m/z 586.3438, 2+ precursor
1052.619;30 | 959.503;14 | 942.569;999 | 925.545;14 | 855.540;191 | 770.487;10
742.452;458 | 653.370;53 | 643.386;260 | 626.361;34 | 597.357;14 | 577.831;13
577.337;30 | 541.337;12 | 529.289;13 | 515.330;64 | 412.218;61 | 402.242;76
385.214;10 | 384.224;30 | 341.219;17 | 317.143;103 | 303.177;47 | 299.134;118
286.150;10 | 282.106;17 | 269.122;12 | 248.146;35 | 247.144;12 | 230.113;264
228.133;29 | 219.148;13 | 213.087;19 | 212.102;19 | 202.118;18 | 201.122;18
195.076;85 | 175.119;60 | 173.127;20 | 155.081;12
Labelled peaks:
mz,ion
175.119,y1 +R
303.177,y2 +Q
402.242,y3 +V
515.330,y4 +L
643.386,y5 +Q
742.452,y6 +V
855.540,y7 +I
942.569,y8 +S
230.113,b2 +TQ
317.143,b3 +S
529.289,b5 +IV
286.150,y2-NH3
385.214,y3-NH3
626.361,y5-NH3
925.545,y8-NH3
1052.619,y9-H2O
212.102,b2-H2O
213.087,b2-NH3
299.134,b3-H2O
412.218,b4-H2O
202.118,a2
577.337,parent-H2O^2+
577.831,parent-NH3^2+
173.127,int. SI-CO
201.122,int. SI
228.133,int. VQ
341.219,int. IVQ
Assignment: TQSIVQLVQR
Chance of being right: 99%
Modifications: none; Molecular formula: C50H90N16O16; Precursor error: +0.8 ppm; Bond coverage: 8 of 9; Measured neutral mass: 1170.673 Da; Specificity: one end was not made by the enzyme

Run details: Sample: Homo sapiens. The sample: strain: HCT116; material: cells; treatment: doxorubicin and biotin; dose: doxorubicin 1 µM; biotin 50 µM; time: 24 h; medium: McCoy's 5A with dialyzed FBS; extract: streptavidin enrichment of biotinylated proteins. The digesting enzyme was trypsin. Data acquired on Q Exactive. Multiply charged fragments may be listed at their singly charged m/z, since the data were charge-deconvoluted.